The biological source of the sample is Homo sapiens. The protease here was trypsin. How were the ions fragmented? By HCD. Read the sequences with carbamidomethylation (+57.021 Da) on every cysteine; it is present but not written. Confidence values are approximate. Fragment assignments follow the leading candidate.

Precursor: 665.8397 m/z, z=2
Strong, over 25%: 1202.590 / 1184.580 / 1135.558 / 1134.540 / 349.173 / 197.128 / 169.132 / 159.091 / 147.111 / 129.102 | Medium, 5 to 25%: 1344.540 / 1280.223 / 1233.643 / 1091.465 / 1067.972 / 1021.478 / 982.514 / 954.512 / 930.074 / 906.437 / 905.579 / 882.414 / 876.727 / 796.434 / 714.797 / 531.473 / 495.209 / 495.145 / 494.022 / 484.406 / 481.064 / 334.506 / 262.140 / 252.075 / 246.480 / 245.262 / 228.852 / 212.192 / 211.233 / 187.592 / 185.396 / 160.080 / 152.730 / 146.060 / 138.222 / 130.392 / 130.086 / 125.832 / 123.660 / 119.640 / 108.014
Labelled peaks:
y1: 147.111
y2: 262.140
y3: 349.173
y7: 906.437
y8: 1021.478
y9: 1134.540
y10: 1233.643
b2: 197.128
b7: 796.434
b8: 982.514
b10: 1184.580
y1-H2O: 129.102
y1-NH3: 130.086
a2: 169.132
a8: 954.512
imm(W): 159.091
Matches:
  PVIDRQSWSDK, very high
Backbone bonds with an ion: 8 of 10; Protein: Endoplasmic reticulum aminopeptidase 2 (ERAP2, Q6P179); Protein's organism: Homo sapiens